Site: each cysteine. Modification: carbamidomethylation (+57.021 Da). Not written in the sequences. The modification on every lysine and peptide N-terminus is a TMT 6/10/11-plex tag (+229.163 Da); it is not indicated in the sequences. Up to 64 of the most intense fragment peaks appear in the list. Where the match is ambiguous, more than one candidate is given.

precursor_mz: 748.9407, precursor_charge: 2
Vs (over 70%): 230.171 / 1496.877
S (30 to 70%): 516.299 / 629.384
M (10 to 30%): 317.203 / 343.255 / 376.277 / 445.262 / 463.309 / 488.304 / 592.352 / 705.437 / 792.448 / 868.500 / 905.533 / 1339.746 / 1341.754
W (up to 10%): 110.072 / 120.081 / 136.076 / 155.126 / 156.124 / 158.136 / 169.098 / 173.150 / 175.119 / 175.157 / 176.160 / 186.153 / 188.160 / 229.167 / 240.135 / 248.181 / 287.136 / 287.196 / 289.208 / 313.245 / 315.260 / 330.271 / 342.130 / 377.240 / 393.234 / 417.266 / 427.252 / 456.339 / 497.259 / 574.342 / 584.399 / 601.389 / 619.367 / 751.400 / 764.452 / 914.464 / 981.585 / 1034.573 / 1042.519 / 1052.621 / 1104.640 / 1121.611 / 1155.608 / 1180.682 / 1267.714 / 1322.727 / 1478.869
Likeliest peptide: SQAIYLESK
Chance of being right: 99%
Alternatives: none close
Molecular formula: C62[13C]8H115N13[15N]2O20
Precursor error: +1.1 ppm
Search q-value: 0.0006
Protein's organism: Homo sapiens
Observed mass: 1495.867 Da
Assignments: {"136.076": "immonium Y", "230.171": "whole tag", "289.208": "a1", "317.203": "b1", "376.277": "y1", "417.266": "a2", "427.252": "b2-18", "445.262": "b2", "463.309": "y2", "488.304": "a3", "516.299": "b3", "574.342": "y3-18", "592.352": "y3", "601.389": "a4", "629.384": "b4", "705.437": "y4", "764.452": "a5", "792.448": "b5", "868.500": "y5", "905.533": "b6", "981.585": "y6", "1034.573": "b7", "1052.621": "y7", "1121.611": "b8", "1180.682": "y8", "1496.877": "prec"}

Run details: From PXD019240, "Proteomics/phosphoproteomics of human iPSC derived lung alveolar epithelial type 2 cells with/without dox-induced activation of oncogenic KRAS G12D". The material is from Homo sapiens. Recorded for this sample: strain: iPSC line with NKX2-1 GFP and SFTPC tdTomato reporters; material: iPSC-derived alveolar epithelial type 2 cells; genotype: doxycycline-inducible KRAS G12D in AAVS1; extract: whole proteome; tmt mix: doxycycline vs vehicle. The proteins had been digested by trypsin. Acquisition was done on Q Exactive HF-X. These are deconvoluted peaks, so an ion of higher charge, the precursor included, can appear at its 1+ m/z.